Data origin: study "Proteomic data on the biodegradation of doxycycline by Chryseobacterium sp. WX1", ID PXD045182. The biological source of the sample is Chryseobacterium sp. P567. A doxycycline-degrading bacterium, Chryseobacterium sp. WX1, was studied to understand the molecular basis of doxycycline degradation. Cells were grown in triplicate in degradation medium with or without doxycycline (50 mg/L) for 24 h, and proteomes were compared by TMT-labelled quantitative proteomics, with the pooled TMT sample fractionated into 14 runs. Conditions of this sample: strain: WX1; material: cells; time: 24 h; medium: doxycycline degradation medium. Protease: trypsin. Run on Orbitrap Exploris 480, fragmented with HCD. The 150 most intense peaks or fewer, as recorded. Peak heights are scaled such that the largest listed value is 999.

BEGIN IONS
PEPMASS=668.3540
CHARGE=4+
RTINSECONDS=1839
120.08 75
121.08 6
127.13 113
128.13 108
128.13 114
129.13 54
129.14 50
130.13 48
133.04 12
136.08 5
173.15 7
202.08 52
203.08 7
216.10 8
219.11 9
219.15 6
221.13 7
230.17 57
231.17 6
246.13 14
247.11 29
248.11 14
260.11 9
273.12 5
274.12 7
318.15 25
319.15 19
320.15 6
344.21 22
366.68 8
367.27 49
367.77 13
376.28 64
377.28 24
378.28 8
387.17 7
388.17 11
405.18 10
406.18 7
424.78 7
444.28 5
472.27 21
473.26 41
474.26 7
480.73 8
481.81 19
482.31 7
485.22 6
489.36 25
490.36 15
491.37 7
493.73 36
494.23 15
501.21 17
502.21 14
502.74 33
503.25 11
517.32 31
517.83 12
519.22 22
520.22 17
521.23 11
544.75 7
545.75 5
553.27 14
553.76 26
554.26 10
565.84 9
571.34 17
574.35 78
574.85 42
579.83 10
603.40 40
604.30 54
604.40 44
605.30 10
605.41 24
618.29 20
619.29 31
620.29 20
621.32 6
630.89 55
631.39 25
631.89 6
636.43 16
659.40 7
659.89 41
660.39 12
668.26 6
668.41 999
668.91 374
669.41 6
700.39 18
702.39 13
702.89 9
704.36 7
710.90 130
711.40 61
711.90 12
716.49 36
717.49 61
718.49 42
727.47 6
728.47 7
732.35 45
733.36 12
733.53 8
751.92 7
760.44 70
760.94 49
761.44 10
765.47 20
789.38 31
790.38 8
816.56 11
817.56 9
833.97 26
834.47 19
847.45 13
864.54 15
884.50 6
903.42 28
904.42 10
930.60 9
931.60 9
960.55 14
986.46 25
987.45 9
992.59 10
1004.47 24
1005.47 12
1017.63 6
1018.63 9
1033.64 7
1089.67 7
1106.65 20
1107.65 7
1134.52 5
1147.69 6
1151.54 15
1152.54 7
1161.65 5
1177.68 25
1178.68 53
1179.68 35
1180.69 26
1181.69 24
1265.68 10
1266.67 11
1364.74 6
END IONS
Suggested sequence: (tmt)-NEMQGNTFVC(cam)LNANDK(tmt)K(tmt) - 99%
PTMs: a TMT 6/10/11-plex tag on the N-terminus, carbamidomethylation on C10, a TMT 6/10/11-plex tag on K16 and a TMT 6/10/11-plex tag on K17 | Monoisotopic mass: 2669.3874 Da | Precursor error: -0.2 ppm | Share of listed intensity explained: 42% | Backbone bonds with an ion: 16 of 16 | Protein: Long-chain fatty acid--CoA ligase (EU348_10520, A0A411DMK1)
Annotated peaks: immonium F (120.08); immonium F isotope (121.08); tag reporter (127.13); tag reporter (128.13); tag reporter (128.13); tag reporter (129.13); tag reporter (129.14); tag reporter (130.13); immonium C(cam) (133.04); internal NT (216.10); tag ion (230.17); tag ion isotope (231.17); internal C(cam)L-28 (246.13); internal MQ (260.11); internal GNT (273.12); internal C(cam)L (274.12); b(1) (344.21); y(2)(2+) (367.27); y(2)(2+) isotope (367.77); y(1) (376.28); y(1) isotope (377.28); y(1) 2nd isotope (378.28); internal C(cam)LN (388.17); y(3)(2+) (424.78); b(2) (473.26); b(2) isotope (474.26); y(4)(2+) (481.81); y(4)(2+) isotope (482.31); y(5)(2+) (517.32); y(5)(2+) isotope (517.83); y(6)-17(2+) (565.84); y(6)(2+) (574.35); y(6)(2+) isotope (574.85); b(3) (604.30); b(3) isotope (605.30); y(7)(2+) (630.89); y(7)(2+) isotope (631.39); y(7)(2+) 2nd isotope (631.89); y(8)-17(2+) (702.39); y(8)-17(2+) isotope (702.89); a(4) (704.36); y(8)(2+) (710.90); y(8)(2+) isotope (711.40); y(8)(2+) 2nd isotope (711.90); b(4) (732.35); b(4) isotope (733.36); y(2) (733.53); y(9)-17(2+) (751.92); y(9)(2+) (760.44); y(9)(2+) isotope (760.94); y(9)(2+) 2nd isotope (761.44); b(5) (789.38); b(5) isotope (790.38); y(10)(2+) (833.97); y(10)(2+) isotope (834.47); y(11)(2+) (884.50); b(6) (903.42); b(6) isotope (904.42); b(7)-18 (986.46); b(7)-18 isotope (987.45); b(7) (1004.47); b(7) isotope (1005.47); y(5) (1033.64); b(8)-17 (1134.52); y(6) (1147.69); b(8) (1151.54); b(8) isotope (1152.54)